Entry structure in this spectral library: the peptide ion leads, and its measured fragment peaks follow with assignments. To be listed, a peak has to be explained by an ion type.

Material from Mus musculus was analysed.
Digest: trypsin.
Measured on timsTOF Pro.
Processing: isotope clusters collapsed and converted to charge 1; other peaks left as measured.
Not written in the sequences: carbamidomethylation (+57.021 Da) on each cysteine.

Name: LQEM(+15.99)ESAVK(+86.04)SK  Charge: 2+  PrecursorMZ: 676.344
mz 242.1500, RelativeIntensity 2, annotation b(2)
mz 371.1930, RelativeIntensity 2, annotation b(3)
mz 448.2819, RelativeIntensity 2, annotation y(3)
mz 518.2274, RelativeIntensity 3, annotation b(4)
mz 547.3463, RelativeIntensity 1, annotation y(4)
mz 618.3882, RelativeIntensity 2, annotation y(5)
mz 647.2703, RelativeIntensity 2, annotation b(5)
mz 667.8312, RelativeIntensity 3, annotation precursor-NH3++
mz 668.3361, RelativeIntensity 3, annotation precursor-NH3++ isotope
mz 705.4144, RelativeIntensity 4, annotation y(6)
mz 805.3460, RelativeIntensity 1, annotation b(7)
mz 834.4482, RelativeIntensity 3, annotation y(7)
mz 981.4921, RelativeIntensity 4, annotation y(8)
mz 1110.5349, RelativeIntensity 10, annotation y(9)
mz 1118.5378, RelativeIntensity 3, annotation b(9)
mz 1238.6068, RelativeIntensity 6, annotation y(10)
mz 1351.6786, RelativeIntensity 100, annotation precursor
ID confidence: fairly confident, 90%

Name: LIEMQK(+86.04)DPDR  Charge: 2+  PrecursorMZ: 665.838
mz 227.1783, RelativeIntensity 1, annotation b(2)
mz 356.2176, RelativeIntensity 3, annotation b(3)
mz 387.1974, RelativeIntensity 5, annotation y(3)
mz 487.2568, RelativeIntensity 3, annotation b(4)
mz 502.2255, RelativeIntensity 6, annotation y(4)
mz 829.4492, RelativeIntensity 2, annotation b(6)
mz 844.4152, RelativeIntensity 9, annotation y(6)
mz 944.4664, RelativeIntensity 2, annotation b(7)
mz 975.4558, RelativeIntensity 7, annotation y(7)
mz 1104.4977, RelativeIntensity 20, annotation y(8)
mz 1217.5806, RelativeIntensity 6, annotation y(9)
mz 1330.6605, RelativeIntensity 100, annotation precursor
ID confidence: fairly confident, 90%

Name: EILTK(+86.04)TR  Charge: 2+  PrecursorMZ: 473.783
mz 215.1379, RelativeIntensity 3, annotation a(2)
mz 243.1348, RelativeIntensity 3, annotation b(2)
mz 276.1653, RelativeIntensity 7, annotation y(2)
mz 296.1783, RelativeIntensity 2, annotation y(4)++
mz 338.2081, RelativeIntensity 8, annotation b(3)-H2O
mz 343.7145, RelativeIntensity 6, annotation y(5)-H2O++
mz 356.2185, RelativeIntensity 6, annotation b(3)
mz 439.2536, RelativeIntensity 7, annotation b(4)-H2O
mz 490.2987, RelativeIntensity 31, annotation y(3)
mz 573.3355, RelativeIntensity 7, annotation y(4)-H2O
mz 591.3458, RelativeIntensity 100, annotation y(4)
mz 653.3942, RelativeIntensity 1, annotation b(5)-H2O
mz 686.4238, RelativeIntensity 5, annotation y(5)-H2O
mz 704.4224, RelativeIntensity 13, annotation y(5)
mz 754.4365, RelativeIntensity 2, annotation b(6)-H2O
mz 817.5074, RelativeIntensity 3, annotation y(6)
ID confidence: fairly confident, 90%